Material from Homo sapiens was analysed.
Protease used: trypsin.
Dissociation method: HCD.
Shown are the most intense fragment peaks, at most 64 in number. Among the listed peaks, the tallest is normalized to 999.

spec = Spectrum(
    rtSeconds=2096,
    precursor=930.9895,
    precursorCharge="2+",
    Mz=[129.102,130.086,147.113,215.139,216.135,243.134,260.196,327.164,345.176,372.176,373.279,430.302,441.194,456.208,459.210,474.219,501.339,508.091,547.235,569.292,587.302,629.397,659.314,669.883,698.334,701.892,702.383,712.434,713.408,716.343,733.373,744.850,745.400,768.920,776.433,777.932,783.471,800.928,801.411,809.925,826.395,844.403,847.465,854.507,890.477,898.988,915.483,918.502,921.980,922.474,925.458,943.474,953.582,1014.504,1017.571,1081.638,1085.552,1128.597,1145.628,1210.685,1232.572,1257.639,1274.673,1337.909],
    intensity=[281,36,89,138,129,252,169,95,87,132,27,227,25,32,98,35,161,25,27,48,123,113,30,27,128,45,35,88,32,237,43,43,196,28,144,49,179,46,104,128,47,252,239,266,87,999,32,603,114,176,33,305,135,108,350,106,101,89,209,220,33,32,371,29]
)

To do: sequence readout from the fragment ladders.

The precursor, m/z 930.9895 with charge state 2+, has neutral mass 1859.964 Da.

y-ion ladder, read starting at the C-terminus, from H2O plus a proton (19.018):
y1 147.113: +128.095 = K
y2 260.196: +113.083 = L/I
y3 373.279: +113.083 = L/I
y4 430.302: +57.023 = G
y5 501.339: +71.037 = A
y6 629.397: +128.058 = Q
y7 776.433: +147.036 = M(+15.99)
y8 847.465: +71.032 = A
y9 918.502: +71.037 = A
y10 1017.571: +99.069 = V
y11 1145.628: +128.057 = Q
y12 1274.673: +129.045 = E
MH+ minus the last y ion: 586.30 = unidentified residues

b ladder, read from the N-terminal end, beginning with a proton (1.007):
b2 243.134: +242.127 = a gap (could be E + L/I, or K + N, in either order)
b3 372.176: +129.042 = E
b4 459.210: +87.034 = S
b5 587.302: +128.092 = K
b6 716.343: +129.041 = E
b7 844.403: +128.060 = Q
b8 943.474: +99.071 = V
b9 1014.504: +71.030 = A
b10 1085.552: +71.048 = A
b11 1232.572: +147.020 = M(+15.99)

Combined: [242.127 Da]ESKEQVAAM[+15.9949]QAGLLK. These steps give only the mass of each gap. L is written for L/I.

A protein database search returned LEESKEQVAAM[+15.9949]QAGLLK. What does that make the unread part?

LE weighs 242.127, for the gap of 242.127.
The whole peptide comes to 1859.966 Da, against 1859.964 measured.

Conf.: high
What each peak is: y1-H2O 129.102; y1-NH3 130.086; y1 147.113; a2 215.139; internal SK 216.135; b2 243.134; y2 260.196; internal ESK-H2O 327.164; internal ESK 345.176; b3 372.176; y3 373.279; y4 430.302; b4-H2O 441.194; b4 459.210; internal EESK 474.219; y5 501.339; b5-H2O 569.292; b5 587.302; y6 629.397; b6-H2O 698.334; y13^2+ 701.892; y7-CH4SO 712.434; y14-CH4SO^2+ 713.408; b6 716.343; b14^2+ 744.850; y14^2+ 745.400; y7 776.433; y8-CH4SO 783.471; y15-H2O^2+ 800.928; y15^2+ 809.925; b7-H2O 826.395; b7 844.403; y8 847.465; y9-CH4SO 854.507; precursor-CH4SO^2+ 898.988; y9 918.502; precursor-H2O^2+ 921.980; precursor-NH3^2+ 922.474; b8-H2O 925.458; b8 943.474; y10-CH4SO 953.582; b9 1014.504; y10 1017.571; y11-CH4SO 1081.638; b10 1085.552; y11-NH3 1128.597; y11 1145.628; b11 1232.572; y12-NH3 1257.639; y12 1274.673